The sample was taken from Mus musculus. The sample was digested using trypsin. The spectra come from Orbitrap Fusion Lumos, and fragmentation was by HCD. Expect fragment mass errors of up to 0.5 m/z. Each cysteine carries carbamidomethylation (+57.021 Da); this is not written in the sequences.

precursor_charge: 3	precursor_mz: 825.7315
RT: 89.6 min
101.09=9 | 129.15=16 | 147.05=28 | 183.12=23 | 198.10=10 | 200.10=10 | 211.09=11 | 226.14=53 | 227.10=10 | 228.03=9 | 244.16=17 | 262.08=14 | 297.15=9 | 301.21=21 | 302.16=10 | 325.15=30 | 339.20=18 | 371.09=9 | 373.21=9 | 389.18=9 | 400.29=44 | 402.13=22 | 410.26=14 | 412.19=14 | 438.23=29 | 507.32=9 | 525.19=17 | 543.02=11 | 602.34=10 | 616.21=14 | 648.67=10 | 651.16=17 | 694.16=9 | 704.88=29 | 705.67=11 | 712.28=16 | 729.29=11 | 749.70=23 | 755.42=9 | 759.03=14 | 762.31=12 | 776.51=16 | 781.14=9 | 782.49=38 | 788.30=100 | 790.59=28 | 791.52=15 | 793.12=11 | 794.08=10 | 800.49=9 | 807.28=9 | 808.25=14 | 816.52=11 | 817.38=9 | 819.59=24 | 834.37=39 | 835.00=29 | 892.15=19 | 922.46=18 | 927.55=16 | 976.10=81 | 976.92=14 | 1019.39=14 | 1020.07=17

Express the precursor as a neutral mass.
That works out to 2474.173 Da: (m/z − 1.00728) × 3.

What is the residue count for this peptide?
It contains 23 residues.

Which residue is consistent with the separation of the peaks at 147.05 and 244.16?
The difference is 97.11, which corresponds to proline (P), residue mass 97.05.

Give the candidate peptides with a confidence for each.
LPQVSPADSGDYVCRVESDVGPK, 99%

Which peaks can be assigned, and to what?
147.05 [y(1) +K], 244.16 [y(2) +P], 301.21 [y(3) +G], 400.29 [y(4) +V], 602.34 [y(6) +SD], 704.88 [y(12)^2], 762.31 [y(13)^2 +D], 834.37 [y(15)^2 +SG], 892.15 [y(16)^2 +D], 927.55 [y(17)^2 +A], 976.10 [y(18)^2 +P], 1019.39 [y(19)^2 +S], 788.30 [y(22)^3 +PQV], 211.09 [b(2) +LP], 339.20 [b(3) +Q], 438.23 [b(4) +V], 226.14 [y(2)-18], 507.32 [b(5)-18], 183.12 [a(2)]